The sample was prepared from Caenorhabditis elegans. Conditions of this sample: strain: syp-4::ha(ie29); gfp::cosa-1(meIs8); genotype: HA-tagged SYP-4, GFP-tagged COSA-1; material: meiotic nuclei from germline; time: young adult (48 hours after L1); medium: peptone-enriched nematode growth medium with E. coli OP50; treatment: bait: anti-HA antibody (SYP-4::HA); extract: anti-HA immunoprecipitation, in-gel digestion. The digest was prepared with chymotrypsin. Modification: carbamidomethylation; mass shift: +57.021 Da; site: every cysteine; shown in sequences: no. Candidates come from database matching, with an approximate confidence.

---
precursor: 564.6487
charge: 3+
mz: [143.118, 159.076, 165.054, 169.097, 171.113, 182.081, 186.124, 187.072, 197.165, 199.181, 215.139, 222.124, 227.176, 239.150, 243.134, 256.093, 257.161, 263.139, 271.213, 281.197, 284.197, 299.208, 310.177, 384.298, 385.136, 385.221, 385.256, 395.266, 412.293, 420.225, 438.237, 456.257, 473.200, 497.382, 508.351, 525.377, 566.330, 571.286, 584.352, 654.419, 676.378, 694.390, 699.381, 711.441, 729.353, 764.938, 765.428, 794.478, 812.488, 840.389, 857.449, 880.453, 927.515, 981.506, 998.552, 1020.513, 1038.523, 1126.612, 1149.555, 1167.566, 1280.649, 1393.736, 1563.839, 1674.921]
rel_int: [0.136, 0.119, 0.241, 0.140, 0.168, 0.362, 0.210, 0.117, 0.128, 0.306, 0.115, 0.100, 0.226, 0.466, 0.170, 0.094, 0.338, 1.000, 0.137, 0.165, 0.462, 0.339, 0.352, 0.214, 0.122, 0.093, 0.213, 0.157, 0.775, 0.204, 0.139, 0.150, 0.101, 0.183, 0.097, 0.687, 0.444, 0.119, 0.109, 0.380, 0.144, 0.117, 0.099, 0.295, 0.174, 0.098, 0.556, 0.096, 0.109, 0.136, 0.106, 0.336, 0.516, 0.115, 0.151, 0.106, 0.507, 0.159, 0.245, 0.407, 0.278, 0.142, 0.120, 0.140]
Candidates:
- KGILLEGTDAQKQKY (secure, 99%)
PTMs: none
Formula: C75H126N20O24
Calculated mass: 1690.9254 Da
Precursor error: -0.7 ppm
Share of listed intensity explained: 78%
Bonds covered: 14 of 14
Organism: Caenorhabditis elegans
Neutral mass: 1690.924 Da
Residues whose order the peaks leave open: none
Ions assigned: 182.081 = y1, 310.177 = y2, 438.237 = y3, 566.330 = y4, 694.390 = y5, 765.428 = y6, 880.453 = y7, 981.506 = y8, 1038.523 = y9, 1167.566 = y10, 1280.649 = y11, 1393.736 = y12, 1563.839 = y14, 186.124 = b2, 299.208 = b3, 412.293 = b4, 525.377 = b5, 654.419 = b6, 711.441 = b7, 812.488 = b8, 927.515 = b9, 998.552 = b10, 1126.612 = b11, 420.225 = y3-H2O, 1020.513 = y9-H2O, 1149.555 = y10-H2O, 169.097 = b2-NH3, 281.197 = b3-H2O, 395.266 = b4-NH3, 508.351 = b5-NH3, 794.478 = b8-H2O, 271.213 = a3, 384.298 = a4, 497.382 = a5, 143.118 = int(GI-CO), 159.076 = int(GT), 171.113 = int(GI), 187.072 = int(EG), 199.181 = int(IL-CO), 215.139 = int(LE-CO), 227.176 = int(IL), 243.134 = int(LE), 257.161 = int(QK), 284.197 = int(GIL), 385.221 = int(QKQ), 385.256 = int(KQK), 456.257 = int(AQKQ)